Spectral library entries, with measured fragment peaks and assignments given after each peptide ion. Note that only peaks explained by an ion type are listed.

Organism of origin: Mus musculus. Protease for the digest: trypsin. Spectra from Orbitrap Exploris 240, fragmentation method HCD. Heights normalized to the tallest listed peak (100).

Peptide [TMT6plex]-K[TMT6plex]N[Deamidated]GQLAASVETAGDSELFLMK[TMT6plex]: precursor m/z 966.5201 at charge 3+
120.079 = 9 = imm. F
230.166 = 70 = tag ion
294.213 = 10 = b1(2+)
312.150 = 6 = int. VET-H2O
330.161 = 6 = int. VET
351.726 = 100 = b2(2+)
376.270 = 81 = y1
444.265 = 18 = b4(2+)
500.806 = 37 = b5(2+)
507.308 = 59 = y2
536.323 = 84 = b6(2+)
571.842 = 76 = b7(2+)
587.419 = 19 = b1
606.351 = 68 = b8-H2O(2+)
615.357 = 84 = b8(2+)
620.391 = 71 = y3
655.885 = 24 = b9-H2O(2+)
664.891 = 23 = b9(2+)
702.443 = 62 = b2
729.410 = 51 = b10(2+)
767.456 = 66 = y4
770.928 = 25 = b11-H2O(2+)
779.934 = 14 = b11(2+)
815.445 = 6 = b12(2+)
880.537 = 25 = y5
887.521 = 10 = b4
901.475 = 10 = b14(2+)
972.605 = 7 = a5
1000.596 = 13 = b5
1009.505 = 6 = b16(2+)
1009.581 = 10 = y6
1071.641 = 15 = b6
1096.608 = 20 = y7
1142.671 = 15 = b7
1229.703 = 13 = b8
1268.654 = 23 = y9
1339.692 = 10 = y10
1440.740 = 8 = y11
1569.777 = 7 = y12
Est. probability: 99%

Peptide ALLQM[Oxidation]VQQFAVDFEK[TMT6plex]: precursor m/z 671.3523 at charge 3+
120.079 = 100 = imm. F
143.116 = 7 = int. AV-CO
157.131 = 18 = a2
171.110 = 4 = int. AV
185.125 = 17 = b2
219.111 = 5 = int. M[Oxidation]V-CO
228.131 = 5 = int. VQ
230.166 = 25 = tag ion
242.146 = 8 = int. LQ
247.107 = 4 = int. M[Oxidation]V
257.120 = 5 = int. QQ
276.097 = 4 = int. QM[Oxidation]
286.135 = 3 = int. AVD
298.208 = 4 = b3
347.167 = 4 = int. QFA
375.163 = 10 = int. QM[Oxidation]V
376.270 = 51 = y1
389.179 = 7 = int. LQM[Oxidation]
426.263 = 6 = b4
487.300 = 9 = y2-H2O
488.245 = 3 = int. LQM[Oxidation]V
503.220 = 5 = int. QM[Oxidation]VQ
505.310 = 54 = y2
573.297 = 12 = b5
608.365 = 5 = b6-CH4SO
652.376 = 49 = y3
749.390 = 4 = y4-H2O
767.400 = 48 = y4
800.419 = 8 = b7
866.467 = 21 = y5
911.456 = 3 = b8-NH3
928.475 = 7 = b8
937.502 = 7 = y6
Est. probability: 99%

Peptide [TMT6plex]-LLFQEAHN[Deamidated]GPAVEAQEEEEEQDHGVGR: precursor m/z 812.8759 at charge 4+
110.070 = 96 = imm. H
120.079 = 9 = imm. F
155.079 = 8 = int. GP
169.095 = 9 = int. PA
175.116 = 15 = y1
200.100 = 11 = int. AQ
226.115 = 9 = int. GPA
230.167 = 15 = tag ion
232.137 = 21 = y2
241.078 = 25 = int. EE-H2O
253.089 = 16 = int. HN[Deamidated]
258.105 = 10 = int. QE
259.089 = 13 = int. EE
263.145 = 11 = y5(2+)
270.105 = 7 = int. N[Deamidated]GP
331.204 = 8 = y3
343.249 = 18 = b1
388.225 = 48 = y4
456.332 = 27 = b2
525.281 = 100 = y5
534.798 = 14 = b7(2+)
592.310 = 44 = b8(2+)
603.398 = 27 = b3
620.820 = 52 = b9(2+)
640.307 = 23 = y6
669.346 = 22 = b10(2+)
695.859 = 8 = b11-H2O(2+)
696.359 = 11 = b11-H2O(2+) isotope
704.863 = 86 = b11(2+)
731.453 = 29 = b4
751.335 = 10 = y7-NH3
754.397 = 42 = b12(2+)
754.898 = 46 = b12(2+) isotope
768.362 = 24 = y7
818.917 = 55 = b13(2+)
819.418 = 63 = b13(2+) isotope
832.499 = 12 = a5
854.436 = 17 = b14(2+)
854.937 = 31 = b14(2+) isotope
860.494 = 59 = b5
879.392 = 7 = y8-H2O
897.402 = 25 = y8
918.464 = 9 = b15(2+)
918.965 = 11 = b15(2+) isotope
931.530 = 60 = b6
1026.442 = 21 = y9
1068.587 = 9 = b7
1155.483 = 21 = y10
1183.613 = 11 = b8
1184.614 = 11 = b8 isotope
1284.521 = 18 = y11
1413.565 = 11 = y12
1414.566 = 12 = y12 isotope
Est. probability: 99%

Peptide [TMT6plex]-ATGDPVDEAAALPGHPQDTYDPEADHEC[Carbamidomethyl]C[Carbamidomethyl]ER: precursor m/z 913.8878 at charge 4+
110.070 = 50 = imm. H
136.074 = 6 = imm. Y
175.116 = 9 = y1
199.105 = 5 = int. PE-CO
217.079 = 4 = int. DT
226.115 = 7 = int. PQ
227.099 = 4 = int. PE
230.166 = 10 = tag ion
235.115 = 4 = int. HP
245.073 = 17 = int. DE
292.136 = 18 = int. PGH
301.202 = 4 = b1
312.151 = 13 = int. DPV
316.108 = 6 = int. DEA
341.140 = 8 = int. PQD
442.187 = 3 = int. PQDT
538.689 = 4 = y8(2+)
574.294 = 100 = b4
607.186 = 4 = y4-NH3
624.212 = 18 = y4
632.269 = 5 = int. PGHPQD
651.736 = 12 = y10(2+)
671.345 = 14 = b5
720.271 = 16 = y17(3+)
753.254 = 13 = y5
770.411 = 29 = b6
885.438 = 24 = b7
890.308 = 29 = y6
1005.337 = 9 = y7
1014.477 = 7 = b8
1015.477 = 7 = b8 isotope
1076.371 = 9 = y8
1085.516 = 4 = b9
1156.548 = 6 = b10
1227.584 = 12 = b11
1284.454 = 3 = y10-H2O
1302.460 = 45 = y10
1340.672 = 5 = b12
1796.626 = 3 = y14
Est. probability: 99%

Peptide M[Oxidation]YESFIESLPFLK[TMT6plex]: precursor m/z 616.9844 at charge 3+
120.079 = 23 = imm. F
217.130 = 45 = int. PF-CO
230.167 = 22 = tag ion
245.125 = 17 = int. PF
283.107 = 14 = a2
311.101 = 22 = b2
367.238 = 14 = y4(2+)
376.145 = 6 = b3-CH4SO
376.270 = 56 = y1
440.141 = 30 = b3
489.352 = 81 = y2
509.162 = 9 = b4-H2O
527.172 = 10 = b4
636.418 = 86 = y3
646.244 = 7 = a5
656.227 = 14 = b5-H2O
674.237 = 10 = b5
733.468 = 100 = y4
Est. probability: 99%